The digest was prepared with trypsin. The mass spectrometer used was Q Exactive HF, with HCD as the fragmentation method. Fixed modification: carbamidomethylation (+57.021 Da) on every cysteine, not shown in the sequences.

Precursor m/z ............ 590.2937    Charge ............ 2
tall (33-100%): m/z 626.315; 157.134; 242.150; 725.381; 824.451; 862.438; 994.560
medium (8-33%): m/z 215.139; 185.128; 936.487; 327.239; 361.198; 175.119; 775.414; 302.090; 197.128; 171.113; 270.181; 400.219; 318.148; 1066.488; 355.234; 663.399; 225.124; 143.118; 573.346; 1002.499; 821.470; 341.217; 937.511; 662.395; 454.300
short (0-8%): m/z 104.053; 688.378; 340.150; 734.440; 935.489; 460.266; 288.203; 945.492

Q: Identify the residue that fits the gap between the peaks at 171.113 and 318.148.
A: The observed gap, 147.035, agrees with the residue mass of methionine (M) with oxidation, 147.035.

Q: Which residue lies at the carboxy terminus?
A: R = arginine.

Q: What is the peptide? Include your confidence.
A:
- LGM[+15.9949]SSDLVWR [very strong]

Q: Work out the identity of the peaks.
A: 104.053 = M immonium; 143.118 = a2; 171.113 = b2; 175.119 = y1; 318.148 = b3; 361.198 = y2; 460.266 = y3; 573.346 = y4; 688.378 = y5; 775.414 = y6; 862.438 = y7; 1002.499 = y9-CH4SO; 1066.488 = y9

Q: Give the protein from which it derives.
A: GMP synthase [glutamine-hydrolyzing] (guaA, A0A3S6QRI0, Liquorilactobacillus hordei), residues 383 to 392.